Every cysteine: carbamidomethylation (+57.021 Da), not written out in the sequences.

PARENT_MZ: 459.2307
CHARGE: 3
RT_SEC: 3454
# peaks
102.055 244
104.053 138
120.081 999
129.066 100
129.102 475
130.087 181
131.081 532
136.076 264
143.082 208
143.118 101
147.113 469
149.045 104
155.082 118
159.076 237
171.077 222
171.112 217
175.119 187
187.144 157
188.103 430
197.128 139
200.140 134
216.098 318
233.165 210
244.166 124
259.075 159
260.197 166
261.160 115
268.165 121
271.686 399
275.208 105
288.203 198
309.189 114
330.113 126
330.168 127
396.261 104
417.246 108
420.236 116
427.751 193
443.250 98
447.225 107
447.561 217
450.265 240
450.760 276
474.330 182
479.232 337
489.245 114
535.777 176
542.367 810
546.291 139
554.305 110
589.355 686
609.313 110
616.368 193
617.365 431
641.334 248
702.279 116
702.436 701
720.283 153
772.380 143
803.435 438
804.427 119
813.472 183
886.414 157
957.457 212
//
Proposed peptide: SAFLANMSHEIR, probability 0.95
Modified residues: none
Elemental formula: C59H94N18O18S
Calculated mass: 1374.6714 Da
Explained intensity: 27%
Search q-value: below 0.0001
Neutral mass: 1374.670 Da
What each peak is: 175.119 y1 | 288.203 y2 | 417.246 y3 | 554.305 y4 | 641.334 y5 | 772.380 y6 | 886.414 y7 | 957.457 y8 | 479.232 y8²⁺ | 535.777 y9²⁺ | 609.313 y10²⁺ | 159.076 b2 | 131.081 a2 | 102.055 E immonium | 104.053 M immonium | 120.081 F immonium

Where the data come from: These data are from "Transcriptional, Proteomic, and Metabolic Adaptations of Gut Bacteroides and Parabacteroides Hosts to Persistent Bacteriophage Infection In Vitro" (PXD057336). Proteolysis: trypsin. The spectra come from Orbitrap Exploris 480, and fragmentation was by HCD.